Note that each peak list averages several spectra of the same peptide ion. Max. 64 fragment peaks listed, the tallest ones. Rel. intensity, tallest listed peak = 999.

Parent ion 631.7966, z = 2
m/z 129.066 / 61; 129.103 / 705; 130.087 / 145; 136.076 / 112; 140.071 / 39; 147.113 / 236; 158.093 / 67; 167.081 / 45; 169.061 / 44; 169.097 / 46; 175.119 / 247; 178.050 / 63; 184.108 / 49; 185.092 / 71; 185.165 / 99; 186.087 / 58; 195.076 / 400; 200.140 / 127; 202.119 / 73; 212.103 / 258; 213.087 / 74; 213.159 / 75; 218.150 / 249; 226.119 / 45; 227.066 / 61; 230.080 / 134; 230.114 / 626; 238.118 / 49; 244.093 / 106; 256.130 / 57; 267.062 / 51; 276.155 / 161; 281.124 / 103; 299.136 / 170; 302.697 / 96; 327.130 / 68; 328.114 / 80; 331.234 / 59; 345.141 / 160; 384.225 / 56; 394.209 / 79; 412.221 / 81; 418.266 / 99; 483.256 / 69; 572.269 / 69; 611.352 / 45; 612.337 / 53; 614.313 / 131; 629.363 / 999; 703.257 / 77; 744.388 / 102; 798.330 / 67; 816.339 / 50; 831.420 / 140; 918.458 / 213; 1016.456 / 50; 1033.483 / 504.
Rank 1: TQDSSDPNSIAK
Assignment confidence: very strong, 99%
Modifications: none; Protein match: Flagellar hook protein FlgE (flgE, P75937); Residues: 212-223; Stretches of unproven order: T1-Q2, P7-N8
Matched peaks: y1+ (147.11); y2+ (218.15); y3+ (331.23); y4+ (418.27); y6+ (629.36); y7+ (744.39); y8+ (831.42); y9+ (918.46); y10+ (1033.48); b2+ (230.11); b3+ (345.14); y1-H2O+ (129.10); y1-NH3+ (130.09); y2-H2O+ (200.14); y6-H2O+ (611.35); y6-NH3+ (612.34); y10-NH3+ (1016.46); y11-H2O++ (572.27); b2-H2O+ (212.10); b2-NH3+ (213.09); b3-H2O+ (327.13); b3-NH3+ (328.11); a2+ (202.12); int. QD (244.09); int. PNS-H2O (281.12); int. PNS (299.14); int. PNSI (412.22); int. PNSIA (483.26)

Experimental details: Biological source: Escherichia coli. Fragmentation mode: HCD.